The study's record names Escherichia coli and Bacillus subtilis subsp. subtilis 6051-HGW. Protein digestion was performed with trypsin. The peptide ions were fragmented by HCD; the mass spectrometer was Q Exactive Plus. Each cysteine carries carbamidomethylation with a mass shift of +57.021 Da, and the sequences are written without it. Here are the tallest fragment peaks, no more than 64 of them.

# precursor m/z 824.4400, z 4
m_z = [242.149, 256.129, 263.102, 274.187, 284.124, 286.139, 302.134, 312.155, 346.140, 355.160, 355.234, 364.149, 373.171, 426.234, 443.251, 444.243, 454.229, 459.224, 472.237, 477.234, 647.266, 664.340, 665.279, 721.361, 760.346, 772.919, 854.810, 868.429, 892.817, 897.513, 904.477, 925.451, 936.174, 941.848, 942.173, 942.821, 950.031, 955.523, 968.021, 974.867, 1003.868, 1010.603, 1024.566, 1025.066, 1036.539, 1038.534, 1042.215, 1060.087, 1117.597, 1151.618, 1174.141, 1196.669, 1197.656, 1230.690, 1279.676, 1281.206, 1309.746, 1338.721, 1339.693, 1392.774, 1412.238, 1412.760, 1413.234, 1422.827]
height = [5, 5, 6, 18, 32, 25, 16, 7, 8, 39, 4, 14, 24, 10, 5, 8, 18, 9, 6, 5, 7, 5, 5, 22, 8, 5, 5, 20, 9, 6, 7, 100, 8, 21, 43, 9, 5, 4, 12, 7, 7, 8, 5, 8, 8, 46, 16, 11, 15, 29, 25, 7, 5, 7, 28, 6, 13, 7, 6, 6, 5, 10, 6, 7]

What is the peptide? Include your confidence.
AVDSVFDTILDALKNGDKIQLIGFGNFEVR (prob. 0.99)

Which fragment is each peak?
int IQ 242.149
int FD 263.102
y2 274.187
int VDS-H2O 284.124
b3 286.139
int VDS 302.134
int FDT-H2O 346.140
b4-H2O 355.160
int IQL 355.234
int FDT 364.149
b4 373.171
int DTIL 443.251
a5 444.243
b5-H2O 454.229
b5 472.237
int FDTI 477.234
y5 664.340
y6 721.361
y7 868.429
y24 3+ 892.817
y8 925.451
y17 2+ 968.021
y26 3+ 974.867
y27 3+ 1003.868
y18 2+ 1024.566
y18 2+ M+1 1025.066
y9 1038.534
y28 3+ 1042.215
y19 2+ 1060.087
y20 2+ 1117.597
y10 1151.618
y21 2+ 1174.141
y22 2+ 1230.690
y11 1279.676
y23 2+ 1281.206
y24 2+ 1338.721

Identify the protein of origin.
DNA-binding protein HU 1 (hbs, P08821, Bacillus subtilis), residues 24 to 53.